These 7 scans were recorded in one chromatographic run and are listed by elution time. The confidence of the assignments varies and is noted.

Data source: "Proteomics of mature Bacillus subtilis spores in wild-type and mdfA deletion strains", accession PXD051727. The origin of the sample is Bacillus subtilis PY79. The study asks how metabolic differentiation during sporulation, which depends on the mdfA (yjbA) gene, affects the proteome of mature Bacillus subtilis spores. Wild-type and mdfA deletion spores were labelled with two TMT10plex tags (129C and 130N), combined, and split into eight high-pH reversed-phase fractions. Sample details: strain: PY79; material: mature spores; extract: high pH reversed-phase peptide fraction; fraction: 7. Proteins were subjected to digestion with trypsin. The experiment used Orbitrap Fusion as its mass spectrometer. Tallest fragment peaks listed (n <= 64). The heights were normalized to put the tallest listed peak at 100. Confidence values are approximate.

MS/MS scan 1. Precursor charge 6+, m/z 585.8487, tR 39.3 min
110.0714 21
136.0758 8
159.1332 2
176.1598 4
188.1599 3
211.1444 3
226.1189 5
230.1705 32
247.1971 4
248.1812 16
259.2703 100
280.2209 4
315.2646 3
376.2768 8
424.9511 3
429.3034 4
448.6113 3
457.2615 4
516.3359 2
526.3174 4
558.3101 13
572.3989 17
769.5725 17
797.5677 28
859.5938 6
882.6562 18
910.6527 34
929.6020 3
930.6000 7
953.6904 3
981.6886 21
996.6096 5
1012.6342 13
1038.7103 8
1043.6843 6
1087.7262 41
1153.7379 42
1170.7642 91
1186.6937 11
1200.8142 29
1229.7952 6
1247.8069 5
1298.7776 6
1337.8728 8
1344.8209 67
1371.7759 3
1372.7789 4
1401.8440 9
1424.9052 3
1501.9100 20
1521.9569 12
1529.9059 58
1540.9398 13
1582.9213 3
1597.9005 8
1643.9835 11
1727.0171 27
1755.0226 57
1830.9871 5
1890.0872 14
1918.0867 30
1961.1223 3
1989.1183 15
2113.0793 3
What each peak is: 376.2768 -> y(1) +K[+229.1629], 572.3989 -> y(3) +PV, 1087.7262 -> y(6) +GTK[+229.1629], 1200.8142 -> y(7) +L, 1337.8728 -> y(8) +H, 1424.9052 -> y(9) +S, 1521.9569 -> y(10) +P, 1229.7952 -> b(5), 1344.8209 -> b(6) +N[+0.9840], 1401.8440 -> b(7) +G, 1529.9059 -> b(8) +Q, 1755.0226 -> b(10) +PQ, 1918.0867 -> b(11) +Y, 1989.1183 -> b(12) +A, 1501.9100 -> a(8), 1727.0171 -> a(10), 1890.0872 -> a(11), 1961.1223 -> a(12), 516.3359 -> GTK[+229.1629] internal, 110.0714 -> immonium H, 136.0758 -> immonium Y, 230.1705 -> whole tag
Top candidate: [+229.1629]-GNNK[+229.1629]K[+229.1629]N[+0.9840]GQPQYAPSHLGTK[+229.1629]PVK[+229.1629] (95%)
Calculated mass: 3509.0493 Da | Observed mass: 3509.049 Da | Residues whose order the peaks leave open: G1-K5, P9-Q10, G17-K19, P20-V21

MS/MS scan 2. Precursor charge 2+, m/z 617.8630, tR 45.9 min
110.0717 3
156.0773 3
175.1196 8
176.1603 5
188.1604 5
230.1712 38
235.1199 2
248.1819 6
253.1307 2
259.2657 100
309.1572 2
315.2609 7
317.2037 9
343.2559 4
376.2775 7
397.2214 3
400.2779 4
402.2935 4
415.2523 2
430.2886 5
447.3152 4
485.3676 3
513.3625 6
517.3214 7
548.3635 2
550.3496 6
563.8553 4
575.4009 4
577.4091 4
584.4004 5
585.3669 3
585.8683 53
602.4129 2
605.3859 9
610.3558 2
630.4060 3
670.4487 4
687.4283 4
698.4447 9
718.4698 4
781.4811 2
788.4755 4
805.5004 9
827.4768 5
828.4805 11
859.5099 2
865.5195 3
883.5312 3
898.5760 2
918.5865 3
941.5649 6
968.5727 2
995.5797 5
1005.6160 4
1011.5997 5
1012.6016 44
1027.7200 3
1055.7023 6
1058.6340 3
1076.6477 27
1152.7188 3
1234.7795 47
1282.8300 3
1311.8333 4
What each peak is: 175.1196 -> y(1) +R, 343.2559 -> b(1) +[+229.1629]-I, 400.2779 -> b(2) +G, 513.3625 -> b(3) +I, 584.4004 -> b(4) +A, 698.4447 -> b(5) +N, 781.4811 -> b(6)-CH4SO, 827.4768 -> b(6)-H2O, 315.2609 -> a(1), 485.3676 -> a(3), 670.4487 -> a(5), 585.3669 -> prec-CH4SO^2, 230.1712 -> whole tag, 585.8683 -> prec-CH4SO^2 iso1, 828.4805 -> b(6)-H2O iso1
Top candidate: [+229.1629]-IGIANM[+15.9949]TIR isolated at M+1 (70%) or none of these (30%)
Observed mass: 1233.711 Da (M+1 peak)

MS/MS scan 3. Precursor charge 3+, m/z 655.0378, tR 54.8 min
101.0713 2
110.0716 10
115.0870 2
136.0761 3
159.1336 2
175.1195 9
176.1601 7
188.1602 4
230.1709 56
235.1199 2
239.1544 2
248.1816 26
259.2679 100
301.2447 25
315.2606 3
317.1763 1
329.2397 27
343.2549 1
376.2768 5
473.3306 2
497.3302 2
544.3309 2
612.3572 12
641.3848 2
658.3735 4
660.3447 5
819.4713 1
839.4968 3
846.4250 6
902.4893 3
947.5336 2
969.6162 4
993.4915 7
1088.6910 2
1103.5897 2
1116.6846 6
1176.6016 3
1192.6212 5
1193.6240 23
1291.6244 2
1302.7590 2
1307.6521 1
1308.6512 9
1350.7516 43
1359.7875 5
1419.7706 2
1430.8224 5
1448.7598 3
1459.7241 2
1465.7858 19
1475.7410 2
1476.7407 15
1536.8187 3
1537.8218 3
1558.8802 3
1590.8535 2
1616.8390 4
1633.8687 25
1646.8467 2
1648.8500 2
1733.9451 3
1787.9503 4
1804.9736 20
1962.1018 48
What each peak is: 175.1195 -> y(1) +R, 660.3447 -> y(6), 846.4250 -> y(7) +W, 993.4915 -> y(8) +F, 1350.7516 -> y(9) +K[+229.1629], 1465.7858 -> y(10) +D, 1536.8187 -> y(11) +A, 1633.8687 -> y(12) +P, 329.2397 -> b(1) +[+229.1629]-V, 497.3302 -> b(3) +PA, 612.3572 -> b(4) +D, 969.6162 -> b(5) +K[+229.1629], 1116.6846 -> b(6) +F, 1302.7590 -> b(7) +W, 1359.7875 -> b(8) +G, 1430.8224 -> b(9) +A, 1558.8802 -> b(10) +Q, 1448.7598 -> y(10)-NH3, 1616.8390 -> y(12)-NH3, 301.2447 -> a(1), 1088.6910 -> a(6), 1962.1018 -> prec, 544.3309 -> ADK[+229.1629] internal, 641.3848 -> PADK[+229.1629] internal, 101.0713 -> immonium Q, 230.1709 -> whole tag, 1537.8218 -> y(11) iso1
Top candidate: [+229.1629]-VPADK[+229.1629]FWGAQTQR isolated at M+1 (99%)
Calculated mass: 1961.0889 Da | Observed mass: 1962.092 Da (M+1 peak) | Residues whose order the peaks leave open: T11-Q12

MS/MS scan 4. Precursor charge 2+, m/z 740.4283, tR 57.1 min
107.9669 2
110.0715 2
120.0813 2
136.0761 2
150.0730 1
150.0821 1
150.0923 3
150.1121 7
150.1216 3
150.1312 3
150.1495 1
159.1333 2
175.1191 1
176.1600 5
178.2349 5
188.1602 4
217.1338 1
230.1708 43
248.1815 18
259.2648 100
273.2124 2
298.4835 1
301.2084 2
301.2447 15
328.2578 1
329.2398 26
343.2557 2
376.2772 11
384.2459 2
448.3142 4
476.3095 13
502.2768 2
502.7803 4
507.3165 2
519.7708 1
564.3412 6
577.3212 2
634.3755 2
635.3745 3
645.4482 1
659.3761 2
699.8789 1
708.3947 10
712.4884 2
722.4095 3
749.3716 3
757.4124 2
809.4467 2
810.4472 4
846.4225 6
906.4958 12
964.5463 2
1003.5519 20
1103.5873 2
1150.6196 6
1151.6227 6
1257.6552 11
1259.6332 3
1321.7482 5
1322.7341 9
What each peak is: 376.2772 -> y(1) +K[+229.1629], 507.3165 -> y(2) +M, 564.3412 -> y(3) +G, 635.3745 -> y(4) +A, 722.4095 -> y(5) +S, 809.4467 -> y(6) +S, 906.4958 -> y(7) +P, 1003.5519 -> y(8) +P, 502.2768 -> y(8)^2, 1150.6196 -> y(9) +F, 329.2398 -> b(1) +[+229.1629]-V, 476.3095 -> b(2) +F, 1103.5873 -> b(9), 301.2447 -> a(1), 448.3142 -> a(2), 120.0813 -> immonium F, 230.1708 -> whole tag, 502.7803 -> y(8)^2 iso1, 810.4472 -> y(6) iso1, 1151.6227 -> y(9) iso1
Top candidate: [+229.1629]-VFPPSSAGMK[+229.1629] isolated at M+1 (99%)
Calculated mass: 1477.8369 Da | Observed mass: 1478.842 Da (M+1 peak) | Residues whose order the peaks leave open: none

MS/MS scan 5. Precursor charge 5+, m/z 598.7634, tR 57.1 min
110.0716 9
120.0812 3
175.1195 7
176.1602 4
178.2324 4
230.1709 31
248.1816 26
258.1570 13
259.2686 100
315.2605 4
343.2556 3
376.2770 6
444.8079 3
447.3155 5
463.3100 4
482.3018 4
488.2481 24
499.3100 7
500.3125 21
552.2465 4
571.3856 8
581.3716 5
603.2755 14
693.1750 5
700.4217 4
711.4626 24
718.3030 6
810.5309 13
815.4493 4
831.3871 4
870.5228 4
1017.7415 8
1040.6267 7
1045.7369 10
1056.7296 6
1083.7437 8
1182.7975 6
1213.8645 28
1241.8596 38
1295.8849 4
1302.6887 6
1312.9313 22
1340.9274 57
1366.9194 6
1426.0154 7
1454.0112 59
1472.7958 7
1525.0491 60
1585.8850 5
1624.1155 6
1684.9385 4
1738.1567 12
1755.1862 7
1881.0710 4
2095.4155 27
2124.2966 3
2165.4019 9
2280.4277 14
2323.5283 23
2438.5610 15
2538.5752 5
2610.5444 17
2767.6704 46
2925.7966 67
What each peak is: 175.1195 -> y(1) +R, 552.2465 -> y(4) +TEM[+15.9949], 1045.7369 -> b(3) +[+229.1629]-TK[+229.1629]K[+229.1629], 1241.8596 -> b(5) +PV, 1340.9274 -> b(6) +V, 1454.0112 -> b(7) +L, 1525.0491 -> b(8) +A, 1624.1155 -> b(9) +V, 1738.1567 -> b(10) +N, 2095.4155 -> b(11) +K[+229.1629], 2323.5283 -> b(13) +LD, 2438.5610 -> b(14) +N[+0.9840], 258.1570 -> y(2)-CH4SO, 488.2481 -> y(4)-CH4SO, 603.2755 -> y(5)-CH4SO, 718.3030 -> y(6)-CH4SO, 831.3871 -> y(7)-CH4SO, 1302.6887 -> y(9)-CH4SO, 1472.7958 -> y(11)-CH4SO, 1585.8850 -> y(12)-CH4SO, 1684.9385 -> y(13)-CH4SO, 1881.0710 -> y(15)-CH4SO, 1017.7415 -> a(3), 1213.8645 -> a(5), 1312.9313 -> a(6), 1426.0154 -> a(7), 700.4217 -> NK[+229.1629]LD internal, 230.1709 -> whole tag
Top candidate: [+229.1629]-TK[+229.1629]K[+229.1629]PVVLAVNK[+229.1629]LDN[+0.9840]TEM[+15.9949]R (55%) or [+229.1629]-TK[+229.1629]K[+229.1629]PVVLAVN[+0.9840]K[+229.1629]LDNTEM[+15.9949]R (20%) or [+229.1629]-TK[+229.1629]K[+229.1629]PVVLAVNK[+229.1629]LDNTEM[+15.9949]R isolated at M+1 (20%)
Observed mass: 2988.781 Da

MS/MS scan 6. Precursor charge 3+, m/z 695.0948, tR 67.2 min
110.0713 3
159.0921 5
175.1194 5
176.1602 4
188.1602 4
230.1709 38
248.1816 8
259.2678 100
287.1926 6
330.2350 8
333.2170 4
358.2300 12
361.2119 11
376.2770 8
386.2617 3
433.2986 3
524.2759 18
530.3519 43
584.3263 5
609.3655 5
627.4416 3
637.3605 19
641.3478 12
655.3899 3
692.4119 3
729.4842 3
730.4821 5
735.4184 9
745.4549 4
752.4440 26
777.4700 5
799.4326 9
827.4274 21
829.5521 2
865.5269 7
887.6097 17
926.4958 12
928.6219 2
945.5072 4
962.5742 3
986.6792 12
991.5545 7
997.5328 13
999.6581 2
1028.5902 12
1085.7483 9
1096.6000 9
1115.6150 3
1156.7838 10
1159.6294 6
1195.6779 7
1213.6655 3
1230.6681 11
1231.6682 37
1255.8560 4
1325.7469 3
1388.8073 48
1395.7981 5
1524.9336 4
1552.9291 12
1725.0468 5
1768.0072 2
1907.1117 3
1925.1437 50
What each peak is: 376.2770 -> y(1) +K[+229.1629], 433.2986 -> y(2) +G, 530.3519 -> y(3) +P, 887.6097 -> y(4) +K[+229.1629], 986.6792 -> y(5) +V, 1085.7483 -> y(6) +V, 1156.7838 -> y(7) +A, 1255.8560 -> y(8) +V, 1725.0468 -> y(12), 287.1926 -> b(1) +[+229.1629]-G, 358.2300 -> b(2) +A, 584.3263 -> b(4) +PE, 641.3478 -> b(5) +G, 827.4274 -> b(6) +W, 926.4958 -> b(7) +V, 997.5328 -> b(8) +A, 1096.6000 -> b(9) +V, 1195.6779 -> b(10) +V, 1552.9291 -> b(11) +K[+229.1629], 330.2350 -> a(2), 799.4326 -> a(6), 1524.9336 -> a(11), 627.4416 -> AVVK[+229.1629] internal, 159.0921 -> immonium W, 230.1709 -> whole tag
Top candidate: [+229.1629]-GAPEGWVAVVK[+229.1629]PGK[+229.1629] isolated at M+1 (99%)
Calculated mass: 2081.2606 Da | Observed mass: 2082.263 Da (M+1 peak) | Residues whose order the peaks leave open: P3-E4

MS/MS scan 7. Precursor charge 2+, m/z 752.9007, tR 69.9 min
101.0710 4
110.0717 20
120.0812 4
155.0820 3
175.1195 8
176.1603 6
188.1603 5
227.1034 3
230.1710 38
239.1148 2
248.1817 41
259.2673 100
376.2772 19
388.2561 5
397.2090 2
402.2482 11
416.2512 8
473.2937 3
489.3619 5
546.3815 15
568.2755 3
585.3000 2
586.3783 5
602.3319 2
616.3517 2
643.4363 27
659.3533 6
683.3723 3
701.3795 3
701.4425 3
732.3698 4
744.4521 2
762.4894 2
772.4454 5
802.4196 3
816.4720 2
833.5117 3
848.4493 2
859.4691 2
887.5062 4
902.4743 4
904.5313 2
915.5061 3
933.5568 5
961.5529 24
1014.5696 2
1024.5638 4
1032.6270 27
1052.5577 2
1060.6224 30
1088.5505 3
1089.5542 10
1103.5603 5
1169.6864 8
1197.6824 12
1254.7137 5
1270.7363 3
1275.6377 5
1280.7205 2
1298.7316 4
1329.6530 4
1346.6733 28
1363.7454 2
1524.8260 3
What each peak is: 175.1195 -> y(1) +R, 402.2482 -> y(3) +QV, 732.3698 -> y(7), 902.4743 -> y(9) +GI, 1088.5505 -> y(10) +W, 416.2512 -> b(1) +[+229.1629]-W, 602.3319 -> b(2) +W, 659.3533 -> b(3) +G, 772.4454 -> b(4) +I, 859.4691 -> b(5) +S, 388.2561 -> a(1), 101.0710 -> immonium Q, 230.1710 -> whole tag, 1089.5542 -> y(10) iso1
Top candidate: [+229.1629]-WWGISAGDQVR isolated at M+1 (85%) or none of these (15%)
Calculated mass: 1502.7833 Da | Observed mass: 1503.787 Da (M+1 peak) | Residues whose order the peaks leave open: A6-D8, Q9-V10